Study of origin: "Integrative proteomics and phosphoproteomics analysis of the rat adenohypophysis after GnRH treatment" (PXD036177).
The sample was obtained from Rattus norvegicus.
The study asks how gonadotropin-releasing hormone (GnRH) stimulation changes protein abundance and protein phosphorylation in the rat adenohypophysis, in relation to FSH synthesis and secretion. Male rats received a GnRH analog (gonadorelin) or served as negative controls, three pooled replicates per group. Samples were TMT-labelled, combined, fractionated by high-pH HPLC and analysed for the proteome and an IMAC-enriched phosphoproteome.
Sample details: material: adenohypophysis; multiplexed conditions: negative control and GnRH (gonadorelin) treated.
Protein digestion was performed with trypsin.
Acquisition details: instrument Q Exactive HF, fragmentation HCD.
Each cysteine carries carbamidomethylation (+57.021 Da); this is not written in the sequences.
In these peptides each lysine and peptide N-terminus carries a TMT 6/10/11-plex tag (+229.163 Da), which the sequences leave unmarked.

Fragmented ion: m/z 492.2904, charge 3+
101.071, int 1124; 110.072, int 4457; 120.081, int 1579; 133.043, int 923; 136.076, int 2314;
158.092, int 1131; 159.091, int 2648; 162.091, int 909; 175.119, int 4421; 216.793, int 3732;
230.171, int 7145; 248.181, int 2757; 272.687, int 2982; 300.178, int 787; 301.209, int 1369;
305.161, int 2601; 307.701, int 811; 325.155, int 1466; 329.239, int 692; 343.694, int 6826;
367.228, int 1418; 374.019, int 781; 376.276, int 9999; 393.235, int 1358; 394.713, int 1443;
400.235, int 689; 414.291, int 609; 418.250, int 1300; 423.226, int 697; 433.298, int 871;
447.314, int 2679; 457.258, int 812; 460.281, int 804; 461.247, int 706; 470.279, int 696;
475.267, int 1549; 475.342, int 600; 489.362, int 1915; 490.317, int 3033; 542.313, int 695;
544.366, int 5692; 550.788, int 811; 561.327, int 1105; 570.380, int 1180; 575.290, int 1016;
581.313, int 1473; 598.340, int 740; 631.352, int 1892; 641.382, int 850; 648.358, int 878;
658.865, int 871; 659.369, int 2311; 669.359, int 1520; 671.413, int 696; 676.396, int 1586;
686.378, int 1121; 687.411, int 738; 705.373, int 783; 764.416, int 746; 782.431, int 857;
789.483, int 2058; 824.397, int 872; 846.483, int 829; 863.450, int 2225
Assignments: 101.071 [immonium Q]; 159.091 [immonium W]; 230.171 [cleaved tag]; 343.694 [b4^2+]; 376.276 [y1]; 400.235 [b5^2+]; 490.317 [y2]; 659.369 [y3-NH3]; 669.359 [b4-NH3]; 676.396 [y3]; 686.378 [b4]; 782.431 [b5-NH3]; 789.483 [y4]
First choice: RQGDIWNK
Confidence: fairly high
Mods: only the fixed ones; Molecular formula: C60[13C]8H109N17[15N]2O17; Mass error: +2.4 ppm; Protein: Stalled ribosome sensor GCN1 (Gcn1, F1LRI5); Residues: 134-141; Protein's organism: Rattus norvegicus